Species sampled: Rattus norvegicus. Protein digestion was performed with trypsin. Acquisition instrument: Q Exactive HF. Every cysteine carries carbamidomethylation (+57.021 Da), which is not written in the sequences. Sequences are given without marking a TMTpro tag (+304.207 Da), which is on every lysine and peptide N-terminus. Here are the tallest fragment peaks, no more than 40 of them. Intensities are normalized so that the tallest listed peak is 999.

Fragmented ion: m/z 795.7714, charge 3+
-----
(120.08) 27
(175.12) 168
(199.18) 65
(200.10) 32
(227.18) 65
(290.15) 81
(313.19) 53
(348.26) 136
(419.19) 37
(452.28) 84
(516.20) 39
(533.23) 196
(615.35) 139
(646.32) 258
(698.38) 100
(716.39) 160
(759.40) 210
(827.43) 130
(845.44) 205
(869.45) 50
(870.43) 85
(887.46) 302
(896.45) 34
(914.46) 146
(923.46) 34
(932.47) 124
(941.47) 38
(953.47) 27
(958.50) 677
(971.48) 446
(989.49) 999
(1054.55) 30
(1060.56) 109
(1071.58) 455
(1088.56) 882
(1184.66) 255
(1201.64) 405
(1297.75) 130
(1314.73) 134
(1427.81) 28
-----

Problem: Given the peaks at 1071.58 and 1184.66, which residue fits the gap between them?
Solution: The peaks are 113.08 apart, matching leucine or isoleucine (L/I) with residue mass 113.08.

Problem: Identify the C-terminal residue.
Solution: Arginine [R].

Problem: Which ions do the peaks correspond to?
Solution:
y1	175.12
y2	290.15
y3	419.19
y4	533.23
y5	646.32
y6	759.40
y7	887.46
y8	958.50
y9	1071.58
y10	1184.66
y11	1297.75
b1	452.28
b2	615.35
b3	716.39
b4	845.44
b5	932.47
b6	989.49
b7	1088.56
b8	1201.64
b9	1314.73
b10	1427.81
y4-NH3	516.20
y7-H2O	869.45
y7-NH3	870.43
y8-NH3	941.47
y9-NH3	1054.55
b3-H2O	698.38
b4-H2O	827.43
b5-H2O	914.46
b6-H2O	971.48
a7	1060.56
internal-LL-CO	199.18
internal-AQ	200.10
internal-LL	227.18
internal-LAQ	313.19
imm(F)	120.08

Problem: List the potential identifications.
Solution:
1. FYTESGVLLLAQLLNEDR (99%)

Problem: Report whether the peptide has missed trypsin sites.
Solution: Count: 0.